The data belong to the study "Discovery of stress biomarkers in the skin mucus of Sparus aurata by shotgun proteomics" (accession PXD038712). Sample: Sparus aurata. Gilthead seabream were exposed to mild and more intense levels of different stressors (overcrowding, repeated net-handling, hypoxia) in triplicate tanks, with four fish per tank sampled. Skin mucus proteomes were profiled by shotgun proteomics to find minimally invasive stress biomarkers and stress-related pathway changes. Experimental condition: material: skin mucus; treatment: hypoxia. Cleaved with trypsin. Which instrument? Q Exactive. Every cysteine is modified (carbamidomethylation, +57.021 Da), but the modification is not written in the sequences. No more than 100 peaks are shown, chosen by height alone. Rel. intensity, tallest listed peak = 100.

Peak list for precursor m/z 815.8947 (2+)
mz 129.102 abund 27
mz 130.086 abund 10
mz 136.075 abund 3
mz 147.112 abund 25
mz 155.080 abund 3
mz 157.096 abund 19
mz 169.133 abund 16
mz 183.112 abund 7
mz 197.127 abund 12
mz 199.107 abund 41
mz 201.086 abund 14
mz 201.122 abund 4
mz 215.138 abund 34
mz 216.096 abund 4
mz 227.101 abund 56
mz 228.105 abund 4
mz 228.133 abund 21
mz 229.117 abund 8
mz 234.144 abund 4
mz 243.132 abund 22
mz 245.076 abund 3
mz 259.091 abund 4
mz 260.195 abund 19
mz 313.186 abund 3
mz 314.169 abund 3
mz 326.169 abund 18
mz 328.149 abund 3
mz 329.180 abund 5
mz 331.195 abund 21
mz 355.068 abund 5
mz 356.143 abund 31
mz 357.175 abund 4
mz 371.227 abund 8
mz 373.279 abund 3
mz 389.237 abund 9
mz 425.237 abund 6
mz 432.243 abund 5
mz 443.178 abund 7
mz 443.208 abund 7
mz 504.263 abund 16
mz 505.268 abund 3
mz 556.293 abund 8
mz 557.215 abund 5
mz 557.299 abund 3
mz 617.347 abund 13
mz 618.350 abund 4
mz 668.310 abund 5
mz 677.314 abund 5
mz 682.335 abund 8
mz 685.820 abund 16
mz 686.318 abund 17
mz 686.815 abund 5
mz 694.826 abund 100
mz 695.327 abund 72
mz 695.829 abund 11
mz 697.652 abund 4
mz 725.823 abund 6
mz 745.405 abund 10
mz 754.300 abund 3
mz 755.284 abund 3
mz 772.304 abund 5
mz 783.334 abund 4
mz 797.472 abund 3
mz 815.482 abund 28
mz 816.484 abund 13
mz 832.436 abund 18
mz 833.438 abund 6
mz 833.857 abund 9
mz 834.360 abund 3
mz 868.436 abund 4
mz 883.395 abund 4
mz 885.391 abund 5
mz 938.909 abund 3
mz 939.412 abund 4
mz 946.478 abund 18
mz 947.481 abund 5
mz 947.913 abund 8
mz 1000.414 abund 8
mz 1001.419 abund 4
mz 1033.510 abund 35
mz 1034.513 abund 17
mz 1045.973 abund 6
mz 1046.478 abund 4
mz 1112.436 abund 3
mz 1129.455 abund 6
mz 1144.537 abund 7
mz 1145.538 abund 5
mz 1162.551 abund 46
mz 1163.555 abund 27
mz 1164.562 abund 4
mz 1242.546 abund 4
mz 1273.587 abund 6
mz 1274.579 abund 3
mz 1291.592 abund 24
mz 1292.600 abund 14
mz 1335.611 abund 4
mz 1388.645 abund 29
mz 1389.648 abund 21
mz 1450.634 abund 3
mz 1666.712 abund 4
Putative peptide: LEPEESNSQLDELK
Confidence: 0.99
Mods: none
Chemical formula: C68H111N17O29
Calculated monoisotopic mass: 1629.7734 Da
Error: +0.9 ppm
Intensity explained: 71%
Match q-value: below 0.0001
Protein match: Osteoclast-stimulating factor 1 (CD2AP, A0A671TZT2)
Protein positions: 585-598
Precursor neutral mass: 1629.775 Da
Identified fragments:
129.102,y1-H2O
130.086,y1-NH3
147.112,y1
199.107,int(EP-CO)
201.122,int(LD-CO)
215.138,a2
216.096,int(SQ)
227.101,int(EP)
228.105,int(EP) 13C
229.117,int(LD)
243.132,b2
245.076,int(DE)
259.091,int(EE)
260.195,y2
329.180,int(SQL)
356.143,int(EPE)
357.175,int(QLD)
371.227,y3-H2O
389.237,y3
504.263,y4
505.268,y4 13C
557.215,int(PEESN)
617.347,y5
618.350,y5 13C
685.820,y12-H2O++
686.318,y12-NH3++
686.815,y12-NH3++ 13C
694.826,y12++
695.327,y12++ 13C
695.829,y12++ 13C2
745.405,y6
832.436,y7
833.438,y7 13C
946.478,y8
947.481,y8 13C
1033.510,y9
1034.513,y9 13C
1144.537,y10-H2O
1145.538,y10-H2O 13C
1162.551,y10
1163.555,y10 13C
1164.562,y10 13C2
1242.546,b11
1273.587,y11-H2O
1291.592,y11
1292.600,y11 13C
1388.645,y12
1389.648,y12 13C